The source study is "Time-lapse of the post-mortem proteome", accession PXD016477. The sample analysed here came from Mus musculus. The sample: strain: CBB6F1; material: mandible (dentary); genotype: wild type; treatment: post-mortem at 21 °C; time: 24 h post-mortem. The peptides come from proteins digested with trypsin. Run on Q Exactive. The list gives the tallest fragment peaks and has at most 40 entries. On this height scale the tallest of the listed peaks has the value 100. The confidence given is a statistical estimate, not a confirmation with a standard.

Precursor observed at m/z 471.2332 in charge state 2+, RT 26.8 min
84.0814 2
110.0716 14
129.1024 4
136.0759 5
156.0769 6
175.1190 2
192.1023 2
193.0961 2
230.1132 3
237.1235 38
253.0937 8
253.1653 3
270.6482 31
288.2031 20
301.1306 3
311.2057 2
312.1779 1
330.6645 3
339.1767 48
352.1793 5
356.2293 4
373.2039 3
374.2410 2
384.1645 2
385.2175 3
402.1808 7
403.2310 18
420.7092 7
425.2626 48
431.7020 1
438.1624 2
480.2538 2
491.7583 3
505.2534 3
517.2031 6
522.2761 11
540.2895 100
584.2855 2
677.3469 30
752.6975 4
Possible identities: {"TYHDLRH": "99%"}
Elemental formula: C41H60N14O12; Mass error: +0.4 ppm; Intensity explained: 81%; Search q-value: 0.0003; Protein: Alpha-2-HS-glycoprotein (Ahsg, P29699); Precursor neutral mass: 940.452 Da; Order not fixed by the main ion series: none
Annotated peaks: y1 156.0769 | y2 312.1779 | y3 425.2626 | y4 540.2895 | y4²⁺ 270.6482 | y5 677.3469 | y5²⁺ 339.1767 | y6²⁺ 420.7092 | b3 402.1808 | b4 517.2031 | y4-H2O 522.2761 | y5-NH3²⁺ 330.6645 | b3-H2O 384.1645 | a2 237.1235 | internal HD 253.0937 | internal YH 301.1306 | internal DLR 385.2175 | imm. H 110.0716 | imm. Y 136.0759